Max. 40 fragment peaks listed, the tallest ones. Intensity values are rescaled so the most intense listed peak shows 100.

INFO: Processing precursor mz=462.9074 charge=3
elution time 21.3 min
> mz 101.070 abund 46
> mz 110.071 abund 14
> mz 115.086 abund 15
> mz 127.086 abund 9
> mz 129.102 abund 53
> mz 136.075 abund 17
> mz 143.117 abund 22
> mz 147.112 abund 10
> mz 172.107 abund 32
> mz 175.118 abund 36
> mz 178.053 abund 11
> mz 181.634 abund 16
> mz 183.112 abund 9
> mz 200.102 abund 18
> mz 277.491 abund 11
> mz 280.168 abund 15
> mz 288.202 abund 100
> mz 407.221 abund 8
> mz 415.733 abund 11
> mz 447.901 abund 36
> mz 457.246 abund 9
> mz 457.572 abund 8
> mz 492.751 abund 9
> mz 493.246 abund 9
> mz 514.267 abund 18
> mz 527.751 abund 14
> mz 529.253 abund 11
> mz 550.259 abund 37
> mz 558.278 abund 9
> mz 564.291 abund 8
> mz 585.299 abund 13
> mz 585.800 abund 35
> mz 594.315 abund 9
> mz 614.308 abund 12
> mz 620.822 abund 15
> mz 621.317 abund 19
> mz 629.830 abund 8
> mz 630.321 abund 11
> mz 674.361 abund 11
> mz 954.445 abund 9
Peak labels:
ion	m/z
y_1	175.118
y_2	288.202
y_4++	280.168
y_5	674.361
y_6++	415.733
y_9++	594.315
y_10++	629.830
b_2	200.102
b_8++	492.751
b_9++	550.259
y_6-NH3++	407.221
y_8-NH3++	529.253
y_9-H2O++	585.299
y_9-NH3++	585.800
y_10-H2O++	620.822
y_10-NH3++	621.317
a_1	101.070
a_2	172.107
Top candidate: (+57.02)-AALEDRDRDLR
Conf.: 0.85
Alternative assignments: something unlisted, probability 0.15
Modifications: carbamidomethylation on the N-terminus; Chemical formula: C55H95N21O21; Calculated monoisotopic mass: 1385.7011 Da; Precursor error: -0.6 ppm; Bonds covered: 8 of 10; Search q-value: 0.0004; Source protein: Kinectin 1 (Ktn1, F8VQC7); Location: 884-894; Measured neutral mass: 1385.700 Da; Order taken from the database: L3-D5

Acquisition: Source organism: Mus musculus. Conditions of this sample: material: keratinocytes; genotype: Cre-inducible TurboID-MAP3K1 transgenic. The digesting enzyme was trypsin. Measured on Orbitrap Eclipse (HCD).